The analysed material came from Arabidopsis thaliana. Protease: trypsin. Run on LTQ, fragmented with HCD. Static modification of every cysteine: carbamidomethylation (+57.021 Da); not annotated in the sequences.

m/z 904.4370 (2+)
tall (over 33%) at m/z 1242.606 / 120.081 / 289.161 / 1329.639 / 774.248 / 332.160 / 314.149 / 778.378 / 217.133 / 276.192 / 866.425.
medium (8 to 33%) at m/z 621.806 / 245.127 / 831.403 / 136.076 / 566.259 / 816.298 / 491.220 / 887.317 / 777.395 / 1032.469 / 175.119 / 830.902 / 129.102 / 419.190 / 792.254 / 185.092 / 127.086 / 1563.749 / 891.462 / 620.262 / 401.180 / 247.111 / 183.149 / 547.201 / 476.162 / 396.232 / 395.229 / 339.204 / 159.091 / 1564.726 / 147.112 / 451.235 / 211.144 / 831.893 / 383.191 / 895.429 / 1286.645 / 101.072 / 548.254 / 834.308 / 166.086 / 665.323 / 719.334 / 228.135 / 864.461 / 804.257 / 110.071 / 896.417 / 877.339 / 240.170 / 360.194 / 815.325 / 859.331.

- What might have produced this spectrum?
  FPSFSPLQGQVESDGGR (confidence 0.99)

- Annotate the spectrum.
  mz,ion
101.07,immonium Q
120.08,immonium F
175.12,y1+
183.15,int PL-CO
185.09,int PS
211.14,int PL
217.13,a2+
228.14,int QV
245.13,b2+
289.16,y3+
314.15,b3-H2O+
332.16,b3+
339.20,int PLQ
419.19,int PSFS
491.22,y5+
548.25,b5-H2O+
566.26,b5+
620.26,y6+
621.81,y12++
665.32,y13++
719.33,y7+
830.90,y16++
831.40,y16++ M+1
895.43,p-H2O++
1032.47,y10+
1242.61,y12+
1329.64,y13+
1563.75,y15+

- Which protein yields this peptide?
  (thale cress) hypothetical protein (AT9943_LOCUS8774, A0A7G2EEI5), residues 119 to 135 (other genes whose proteins hold it: 2).

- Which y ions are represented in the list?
  y1, y3, y5, y6, y7, y10, y12, y13, y15 and y16.